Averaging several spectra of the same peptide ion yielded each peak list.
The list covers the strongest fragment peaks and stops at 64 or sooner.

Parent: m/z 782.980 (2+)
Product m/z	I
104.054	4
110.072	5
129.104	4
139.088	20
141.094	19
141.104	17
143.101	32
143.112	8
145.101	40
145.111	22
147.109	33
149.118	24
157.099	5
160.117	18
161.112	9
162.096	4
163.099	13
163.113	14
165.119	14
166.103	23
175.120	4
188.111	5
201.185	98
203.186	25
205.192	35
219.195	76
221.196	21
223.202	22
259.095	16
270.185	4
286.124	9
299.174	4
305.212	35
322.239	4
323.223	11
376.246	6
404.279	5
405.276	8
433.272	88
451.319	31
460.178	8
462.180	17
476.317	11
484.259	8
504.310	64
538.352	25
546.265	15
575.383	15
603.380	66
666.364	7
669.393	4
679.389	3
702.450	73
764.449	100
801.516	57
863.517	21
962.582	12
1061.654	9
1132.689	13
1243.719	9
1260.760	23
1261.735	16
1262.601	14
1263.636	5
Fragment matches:
451.32: y1+
538.35: y2+
764.45: y4+
863.52: y5+
962.58: y6+
1061.65: y7+
1132.69: y8+
433.27: b1+
504.31: b2+
603.38: b3+
702.45: b4+
801.52: b5+
405.28: a1+
476.32: a2+
575.38: a3+
270.19: AVV internal
305.21: tag ion
Hits:
* [iTRAQ8plex]-QAVVVPESK[iTRAQ8plex] - 99%
Elemental formula: C56[13C]14H121N17[15N]2O20
Intensity explained: 44%
Bonds covered: 7 of 8
Source protein: Magnesium and cobalt efflux protein CorC (corC, P0AE78)
Organism: Escherichia coli
Order not shown by the fragments: P6-E7

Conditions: The origin of the sample is Escherichia coli. Fragmentation method: HCD.